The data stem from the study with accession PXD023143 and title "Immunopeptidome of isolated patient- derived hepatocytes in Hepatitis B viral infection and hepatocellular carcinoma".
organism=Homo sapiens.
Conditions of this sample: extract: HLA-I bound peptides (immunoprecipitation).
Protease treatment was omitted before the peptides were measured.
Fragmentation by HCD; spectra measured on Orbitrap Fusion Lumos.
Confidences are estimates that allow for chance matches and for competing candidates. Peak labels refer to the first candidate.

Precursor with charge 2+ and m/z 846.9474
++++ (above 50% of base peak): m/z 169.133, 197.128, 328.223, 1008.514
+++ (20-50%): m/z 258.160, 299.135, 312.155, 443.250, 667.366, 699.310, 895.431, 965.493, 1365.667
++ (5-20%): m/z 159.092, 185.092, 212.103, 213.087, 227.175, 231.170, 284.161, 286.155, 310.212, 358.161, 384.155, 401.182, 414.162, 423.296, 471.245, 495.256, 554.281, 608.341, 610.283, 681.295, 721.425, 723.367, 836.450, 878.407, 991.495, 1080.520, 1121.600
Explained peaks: 231.17 y2, 328.22 y3, 443.25 y4, 286.16 b2, 401.18 b3, 699.31 b6, 895.43 b8, 1008.51 b9, 1121.60 b10, 1365.67 b12, 310.21 y3-18, 554.28 y5-18, 667.37 y6-18, 681.30 b6-18, 878.41 b8-17, 991.50 b9-17, 258.16 a2, 169.13 int PV-28, 185.09 int SP, 197.13 int PV, 212.10 int PN, 213.09 int DP, 227.18 int LL, 284.16 int SPV, 299.14 int PNS, 312.16 int VDP, 358.16 int LED, 414.16 int DPNS, 423.30 int PVLL, 471.25 int LLED, 495.26 int PNSPV, 608.34 int PNSPVL, 159.09 immonium W
Top hit: WVDPNSPVLLEDPVL - 0.99
Modifications: none
Formula: C79H121N17O24
Calculated mass: 1691.8770 Da
Precursor mass error: +1.9 ppm
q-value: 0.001
Measured neutral mass: 1691.880 Da